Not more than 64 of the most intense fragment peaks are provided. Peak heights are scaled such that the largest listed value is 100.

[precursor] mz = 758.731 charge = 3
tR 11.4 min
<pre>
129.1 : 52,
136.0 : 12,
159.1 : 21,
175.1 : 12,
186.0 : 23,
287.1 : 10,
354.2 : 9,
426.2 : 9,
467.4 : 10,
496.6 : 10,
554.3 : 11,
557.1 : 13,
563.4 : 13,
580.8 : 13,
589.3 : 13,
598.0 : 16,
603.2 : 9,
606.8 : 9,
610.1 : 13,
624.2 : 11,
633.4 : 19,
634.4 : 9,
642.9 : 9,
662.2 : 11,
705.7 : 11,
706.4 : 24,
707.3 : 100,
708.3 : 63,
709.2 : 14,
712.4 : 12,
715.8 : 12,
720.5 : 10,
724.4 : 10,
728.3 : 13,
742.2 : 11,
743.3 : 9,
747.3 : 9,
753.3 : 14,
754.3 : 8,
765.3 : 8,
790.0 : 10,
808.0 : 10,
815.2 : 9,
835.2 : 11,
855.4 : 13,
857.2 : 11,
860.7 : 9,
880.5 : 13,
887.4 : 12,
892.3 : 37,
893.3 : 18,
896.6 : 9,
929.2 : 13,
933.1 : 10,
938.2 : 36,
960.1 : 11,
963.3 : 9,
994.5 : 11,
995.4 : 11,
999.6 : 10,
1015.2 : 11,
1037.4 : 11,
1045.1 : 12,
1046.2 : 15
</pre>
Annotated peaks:
y1: 175.1
y6: 610.1
y7: 707.3
y8: 835.2
y9: 892.3
y19++: 887.4
y20++: 938.2
y21++: 994.5
b2: 159.1
b3: 287.1
b7: 728.3
b12++: 563.4
b13++: 606.8
b16++: 720.5
b6-H2O or b12-H2O++: 554.3
y9 M+1: 893.3
Suggested sequence: SAQLTARPGATASAVGKPSSSSSR
Assignment confidence: confident
Modifications: none
Elemental formula: C92H160N32O35
Calculated mass: 2273.1724 Da
Intensity explained: 34%
Backbone bonds with an ion: 12 of 23
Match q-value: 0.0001
Order taken from the database: S1-A2, A6-R7, P8-A12, A14-V15

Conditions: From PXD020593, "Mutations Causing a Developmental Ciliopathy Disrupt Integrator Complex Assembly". Species listed for the study: Drosophila melanogaster and Homo sapiens. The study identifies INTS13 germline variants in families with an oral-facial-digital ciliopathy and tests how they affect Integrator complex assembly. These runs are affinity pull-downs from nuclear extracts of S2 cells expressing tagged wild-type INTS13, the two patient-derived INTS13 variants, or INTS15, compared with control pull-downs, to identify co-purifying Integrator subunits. Protein digestion was performed with trypsin. Spectra were acquired on Orbitrap Fusion. Fragments were measured at unit resolution, so match them within 0.5 m/z.